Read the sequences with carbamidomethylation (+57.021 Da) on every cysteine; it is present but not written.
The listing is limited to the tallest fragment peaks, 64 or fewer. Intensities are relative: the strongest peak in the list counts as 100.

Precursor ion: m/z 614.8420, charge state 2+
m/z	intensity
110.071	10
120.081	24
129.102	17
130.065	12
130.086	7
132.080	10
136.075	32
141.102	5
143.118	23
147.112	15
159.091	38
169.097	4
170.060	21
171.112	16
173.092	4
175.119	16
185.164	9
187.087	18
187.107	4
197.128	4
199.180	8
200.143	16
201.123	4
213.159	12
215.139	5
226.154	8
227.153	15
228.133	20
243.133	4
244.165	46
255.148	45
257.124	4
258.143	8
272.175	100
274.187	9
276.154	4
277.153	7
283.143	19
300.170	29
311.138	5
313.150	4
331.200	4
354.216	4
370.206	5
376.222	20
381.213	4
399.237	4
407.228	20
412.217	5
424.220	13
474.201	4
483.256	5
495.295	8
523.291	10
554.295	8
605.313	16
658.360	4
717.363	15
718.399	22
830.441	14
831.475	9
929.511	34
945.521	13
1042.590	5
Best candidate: WIVLYFYPK
Assignment confidence: confident, 99%
PTMs: none | Chemical formula: C66H89N11O12 | Theoretical neutral mass: 1227.6692 Da | Error: +0.2 ppm | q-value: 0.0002 | Precursor neutral mass: 1227.669 Da
Peak identities:
immonium F 120.081
y1-H2O 129.102
y1-NH3 130.086
immonium Y 136.075
y1 147.112
immonium W 159.091
internal-IV-CO 185.164
internal-IV 213.159
y2-H2O 226.154
y2 244.165
a2 272.175
internal-LY 277.153
internal-YF-CO 283.143
b2 300.170
internal-YF 311.138
internal-VLY 376.222
b3 399.237
y3 407.228
internal-LYF 424.220
internal-YFY 474.201
internal-VLYF 523.291
y4 554.295
y5 717.363
y6 830.441
y7 929.511
y8 1042.590

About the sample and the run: Recorded for this sample: organism: microbial mat metagenome (Epsilon- and Gammaproteobacteria); material: filamentous microbial biofilm; setting: shallow-water marine gas vent, about 3 m depth; extract: total protein, Laemmli buffer and urea, in-gel trypsin digest; method: label-free nanoLC-MS/MS, C18, Q Exactive HF, data-dependent acquisition. Protein digestion was performed with trypsin.